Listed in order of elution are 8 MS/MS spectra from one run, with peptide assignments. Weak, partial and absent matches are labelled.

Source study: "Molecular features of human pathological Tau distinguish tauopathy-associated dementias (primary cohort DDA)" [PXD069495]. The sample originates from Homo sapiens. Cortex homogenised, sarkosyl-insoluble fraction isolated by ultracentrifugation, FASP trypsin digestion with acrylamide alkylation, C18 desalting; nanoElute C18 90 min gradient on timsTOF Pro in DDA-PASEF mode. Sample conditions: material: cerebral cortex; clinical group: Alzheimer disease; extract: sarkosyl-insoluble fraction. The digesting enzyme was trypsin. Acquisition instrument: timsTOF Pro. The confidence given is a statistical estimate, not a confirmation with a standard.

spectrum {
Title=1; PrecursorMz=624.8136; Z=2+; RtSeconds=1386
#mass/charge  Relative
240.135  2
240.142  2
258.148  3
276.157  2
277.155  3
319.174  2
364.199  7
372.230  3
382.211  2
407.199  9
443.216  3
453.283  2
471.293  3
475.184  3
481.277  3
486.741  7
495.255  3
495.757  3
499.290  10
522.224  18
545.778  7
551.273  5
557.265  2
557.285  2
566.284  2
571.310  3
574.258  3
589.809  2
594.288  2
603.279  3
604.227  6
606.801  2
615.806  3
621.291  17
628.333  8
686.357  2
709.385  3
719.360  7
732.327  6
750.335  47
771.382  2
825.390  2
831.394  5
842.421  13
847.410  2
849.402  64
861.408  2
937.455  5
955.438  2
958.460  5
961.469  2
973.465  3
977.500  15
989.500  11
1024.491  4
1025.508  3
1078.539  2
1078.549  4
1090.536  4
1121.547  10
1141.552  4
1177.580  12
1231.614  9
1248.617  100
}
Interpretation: no confident match

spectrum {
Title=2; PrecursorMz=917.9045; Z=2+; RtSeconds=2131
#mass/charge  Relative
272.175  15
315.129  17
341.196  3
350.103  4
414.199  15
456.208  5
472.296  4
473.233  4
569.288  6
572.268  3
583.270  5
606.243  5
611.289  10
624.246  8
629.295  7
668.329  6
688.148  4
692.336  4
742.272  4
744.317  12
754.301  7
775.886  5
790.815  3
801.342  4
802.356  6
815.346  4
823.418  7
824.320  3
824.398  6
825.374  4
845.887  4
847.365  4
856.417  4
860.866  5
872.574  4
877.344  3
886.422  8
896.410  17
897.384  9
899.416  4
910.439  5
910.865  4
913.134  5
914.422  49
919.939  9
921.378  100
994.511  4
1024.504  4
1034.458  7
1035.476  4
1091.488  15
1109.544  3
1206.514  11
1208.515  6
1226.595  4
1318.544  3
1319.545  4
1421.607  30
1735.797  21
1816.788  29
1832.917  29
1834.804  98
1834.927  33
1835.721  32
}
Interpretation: unidentified

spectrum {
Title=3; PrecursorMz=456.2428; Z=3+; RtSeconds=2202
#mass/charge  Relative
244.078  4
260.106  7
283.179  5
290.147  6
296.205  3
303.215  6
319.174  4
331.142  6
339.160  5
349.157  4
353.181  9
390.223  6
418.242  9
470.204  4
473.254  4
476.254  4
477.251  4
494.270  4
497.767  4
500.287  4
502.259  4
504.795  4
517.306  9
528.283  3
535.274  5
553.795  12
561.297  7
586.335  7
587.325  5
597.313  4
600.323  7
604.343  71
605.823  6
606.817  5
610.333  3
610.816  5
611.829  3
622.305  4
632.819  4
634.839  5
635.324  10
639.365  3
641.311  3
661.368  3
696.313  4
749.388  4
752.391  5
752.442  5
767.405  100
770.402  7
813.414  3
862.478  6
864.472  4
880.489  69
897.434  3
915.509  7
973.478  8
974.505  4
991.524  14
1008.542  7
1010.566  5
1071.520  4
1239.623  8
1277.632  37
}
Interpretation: not identified

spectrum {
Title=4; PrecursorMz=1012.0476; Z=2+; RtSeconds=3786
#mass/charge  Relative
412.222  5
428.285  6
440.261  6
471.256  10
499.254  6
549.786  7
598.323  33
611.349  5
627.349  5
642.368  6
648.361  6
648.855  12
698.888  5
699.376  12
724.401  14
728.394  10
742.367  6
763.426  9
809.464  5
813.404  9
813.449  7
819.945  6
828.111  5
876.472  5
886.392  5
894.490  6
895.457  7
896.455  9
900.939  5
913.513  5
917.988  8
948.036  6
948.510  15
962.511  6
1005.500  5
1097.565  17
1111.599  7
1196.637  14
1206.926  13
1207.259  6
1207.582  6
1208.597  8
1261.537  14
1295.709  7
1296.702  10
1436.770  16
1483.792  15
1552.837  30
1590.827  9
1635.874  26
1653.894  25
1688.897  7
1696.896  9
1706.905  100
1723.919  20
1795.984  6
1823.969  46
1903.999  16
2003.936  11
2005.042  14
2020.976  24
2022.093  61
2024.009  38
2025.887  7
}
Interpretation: none found

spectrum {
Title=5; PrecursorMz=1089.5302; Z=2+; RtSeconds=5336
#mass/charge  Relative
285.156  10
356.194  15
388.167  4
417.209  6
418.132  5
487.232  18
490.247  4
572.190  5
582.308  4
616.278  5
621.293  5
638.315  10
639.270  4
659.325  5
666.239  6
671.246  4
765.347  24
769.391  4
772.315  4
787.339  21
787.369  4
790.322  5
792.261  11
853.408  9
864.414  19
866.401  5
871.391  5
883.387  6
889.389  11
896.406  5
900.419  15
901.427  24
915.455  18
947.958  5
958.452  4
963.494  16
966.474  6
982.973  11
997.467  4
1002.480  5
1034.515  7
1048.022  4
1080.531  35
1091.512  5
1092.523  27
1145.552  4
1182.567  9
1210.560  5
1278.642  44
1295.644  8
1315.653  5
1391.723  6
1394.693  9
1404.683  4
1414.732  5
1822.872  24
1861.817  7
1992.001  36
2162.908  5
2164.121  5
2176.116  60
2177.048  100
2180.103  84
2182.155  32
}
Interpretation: unknown

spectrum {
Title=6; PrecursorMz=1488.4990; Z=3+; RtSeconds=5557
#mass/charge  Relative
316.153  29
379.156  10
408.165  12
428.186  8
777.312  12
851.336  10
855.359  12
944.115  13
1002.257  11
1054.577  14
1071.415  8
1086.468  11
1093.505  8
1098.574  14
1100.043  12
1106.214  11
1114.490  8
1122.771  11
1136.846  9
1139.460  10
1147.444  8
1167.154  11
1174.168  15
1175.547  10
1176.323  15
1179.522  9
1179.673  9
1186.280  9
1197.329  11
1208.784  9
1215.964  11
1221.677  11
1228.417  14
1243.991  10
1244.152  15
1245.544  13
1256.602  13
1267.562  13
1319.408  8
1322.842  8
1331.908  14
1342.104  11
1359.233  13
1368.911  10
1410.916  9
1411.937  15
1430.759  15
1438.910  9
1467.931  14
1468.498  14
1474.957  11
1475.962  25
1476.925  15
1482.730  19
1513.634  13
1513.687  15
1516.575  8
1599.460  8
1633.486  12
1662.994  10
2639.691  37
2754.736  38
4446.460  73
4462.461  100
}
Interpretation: not identified

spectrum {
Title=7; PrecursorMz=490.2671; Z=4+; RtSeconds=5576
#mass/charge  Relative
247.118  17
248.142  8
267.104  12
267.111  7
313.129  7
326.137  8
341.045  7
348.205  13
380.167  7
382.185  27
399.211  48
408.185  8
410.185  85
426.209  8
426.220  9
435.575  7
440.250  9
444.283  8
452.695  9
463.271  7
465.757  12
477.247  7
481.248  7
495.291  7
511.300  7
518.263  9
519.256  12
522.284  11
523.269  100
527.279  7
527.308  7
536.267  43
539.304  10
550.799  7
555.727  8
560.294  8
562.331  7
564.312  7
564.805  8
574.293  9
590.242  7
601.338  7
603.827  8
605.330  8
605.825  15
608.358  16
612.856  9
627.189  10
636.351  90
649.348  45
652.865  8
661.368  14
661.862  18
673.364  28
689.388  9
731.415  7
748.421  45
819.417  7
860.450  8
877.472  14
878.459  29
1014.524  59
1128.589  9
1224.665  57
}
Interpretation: no peptide assigned

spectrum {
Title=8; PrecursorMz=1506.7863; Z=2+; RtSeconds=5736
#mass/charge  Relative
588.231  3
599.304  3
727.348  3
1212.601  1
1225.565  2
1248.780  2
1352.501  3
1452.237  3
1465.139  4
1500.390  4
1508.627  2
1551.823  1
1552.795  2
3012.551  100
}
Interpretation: unknown